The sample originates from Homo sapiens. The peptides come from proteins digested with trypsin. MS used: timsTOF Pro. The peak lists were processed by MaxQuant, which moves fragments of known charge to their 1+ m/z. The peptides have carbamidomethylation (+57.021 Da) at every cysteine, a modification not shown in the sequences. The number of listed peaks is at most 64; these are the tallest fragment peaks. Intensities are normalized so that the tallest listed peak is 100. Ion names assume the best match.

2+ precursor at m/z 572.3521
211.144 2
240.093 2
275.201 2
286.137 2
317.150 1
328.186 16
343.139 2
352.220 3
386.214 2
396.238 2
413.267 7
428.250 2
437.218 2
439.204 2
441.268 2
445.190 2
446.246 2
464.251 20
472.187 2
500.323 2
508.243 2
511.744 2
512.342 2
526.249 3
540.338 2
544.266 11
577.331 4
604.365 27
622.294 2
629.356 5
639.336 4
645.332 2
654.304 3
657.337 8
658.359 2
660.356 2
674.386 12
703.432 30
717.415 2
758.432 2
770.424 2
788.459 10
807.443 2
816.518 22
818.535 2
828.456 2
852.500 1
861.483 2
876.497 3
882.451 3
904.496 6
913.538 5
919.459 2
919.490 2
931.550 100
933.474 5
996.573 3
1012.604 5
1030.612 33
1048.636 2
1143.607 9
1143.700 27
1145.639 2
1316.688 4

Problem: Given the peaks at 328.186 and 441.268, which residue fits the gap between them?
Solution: The gap is 113.082, which matches leucine or isoleucine (L/I), residue mass 113.084.

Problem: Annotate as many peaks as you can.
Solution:
b3: 328.186
y6^2+: 352.220
b4: 441.268
a5: 512.342
b5: 540.338
y5: 604.365
y6: 703.432
y7: 816.518
y8-18: 913.538
y8: 931.550
y9-18: 1012.604
y9: 1030.612
precursor: 1143.700

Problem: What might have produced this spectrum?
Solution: IVDLVSELKK - firm